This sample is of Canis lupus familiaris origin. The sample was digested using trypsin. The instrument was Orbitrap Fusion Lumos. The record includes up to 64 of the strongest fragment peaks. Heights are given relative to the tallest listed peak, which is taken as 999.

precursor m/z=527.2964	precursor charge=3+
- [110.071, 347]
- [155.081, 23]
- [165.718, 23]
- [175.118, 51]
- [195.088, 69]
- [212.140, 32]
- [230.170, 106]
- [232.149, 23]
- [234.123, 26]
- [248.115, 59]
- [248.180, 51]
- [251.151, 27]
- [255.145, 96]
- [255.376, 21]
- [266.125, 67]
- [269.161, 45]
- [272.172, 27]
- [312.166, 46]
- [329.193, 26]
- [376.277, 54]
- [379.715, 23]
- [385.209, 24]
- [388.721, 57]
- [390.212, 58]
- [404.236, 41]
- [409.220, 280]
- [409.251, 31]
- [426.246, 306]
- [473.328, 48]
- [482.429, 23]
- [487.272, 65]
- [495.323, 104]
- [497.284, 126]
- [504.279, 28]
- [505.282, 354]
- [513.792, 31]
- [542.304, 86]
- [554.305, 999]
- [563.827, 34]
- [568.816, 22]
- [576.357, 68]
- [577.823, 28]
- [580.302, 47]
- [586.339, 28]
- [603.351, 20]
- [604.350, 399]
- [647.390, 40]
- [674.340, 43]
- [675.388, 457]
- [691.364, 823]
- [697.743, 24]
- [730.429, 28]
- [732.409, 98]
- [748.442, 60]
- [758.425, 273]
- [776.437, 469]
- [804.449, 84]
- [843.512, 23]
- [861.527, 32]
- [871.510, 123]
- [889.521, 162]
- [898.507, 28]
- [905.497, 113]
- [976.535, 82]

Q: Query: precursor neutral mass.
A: 1578.867 Da; that is (m/z − 1.00728) times 3.

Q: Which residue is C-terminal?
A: The residue is arginine (R).

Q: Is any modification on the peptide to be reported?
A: Yes, list a TMT 6/10/11-plex tag on the N-terminus.

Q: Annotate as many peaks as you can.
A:
175.118  y1
272.172  y2
329.193  y3
426.246  y4
497.284  y5
554.305  y6
691.364  y7
804.449  y8
905.497  y9
976.535  y10
404.236  b2
505.282  b3
604.350  b4
675.388  b5
776.437  b6
889.521  b7
513.792  b8++
542.304  b9++
577.823  b10++
255.145  y2-NH3
312.166  y3-NH3
409.220  y4-NH3
674.340  y7-NH3
487.272  b3-H2O
586.339  b4-H2O
758.425  b6-H2O
871.510  b7-H2O
568.816  b10-H2O++
576.357  a4
647.390  a5
748.442  a6
861.527  a7
155.081  internal-PG
195.088  internal-HG
251.151  internal-LH
266.125  internal-HGA
110.071  imm. H
230.170  whole tag

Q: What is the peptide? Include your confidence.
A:
1) [TMT6plex]-SSTVATLHGAPGPR (prob. 99%)

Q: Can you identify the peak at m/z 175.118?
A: The peak at m/z 175.118 is assigned to y1, which represents the last residue (R), charge 1+.

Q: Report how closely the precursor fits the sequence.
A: The computed m/z is 527.2966; the error is therefore -0.5 ppm.